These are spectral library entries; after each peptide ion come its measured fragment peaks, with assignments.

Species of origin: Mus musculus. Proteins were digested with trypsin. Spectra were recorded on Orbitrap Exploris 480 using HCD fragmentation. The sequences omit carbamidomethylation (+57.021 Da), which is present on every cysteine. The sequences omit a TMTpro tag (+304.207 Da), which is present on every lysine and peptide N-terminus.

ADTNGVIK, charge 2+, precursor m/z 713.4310
110.071	22	?
116.071	7	?
158.092	8	?
173.150	11	?
175.119	40	?
230.170	84	?
232.177	21	?
248.194	6	?
300.167	11	?
305.214	49	intact tag
314.199	7	?
328.196	7	?
348.257	16	a1
362.236	8	?
375.198	6	?
376.251	38	b1
376.287	6	?
388.288	11	?
392.246	8	?
404.282	7	?
451.320	100	y1
488.283	16	?
491.278	68	b2
493.294	7	?
518.325	7	?
548.301	5	?
550.315	36	?
564.404	61	y2
592.325	14	b3
655.385	6	?
663.473	11	y3
685.384	38	?
688.360	7	b4-H2O
704.917	7	precursor-NH3²⁺
706.370	31	b4
720.494	27	y4
726.422	6	?
745.383	11	b5-H2O
763.390	76	b5
817.434	7	?
834.464	46	a6
834.536	15	y5
845.436	6	b6-NH3
862.458	82	b6
867.940	6	?
935.585	21	y6
947.548	7	a7
975.543	46	b7
989.513	6	?
992.017	7	?
1050.608	11	y7
1121.650	15	?
1196.692	16	?
1248.697	10	?
1250.701	9	?
1253.716	14	?
1264.717	16	?
1265.720	40	?
1266.580	6	?
1268.728	31	?
1269.731	37	?
1270.595	6	?
1270.737	49	?
1271.597	9	?
Est. probability: 0.99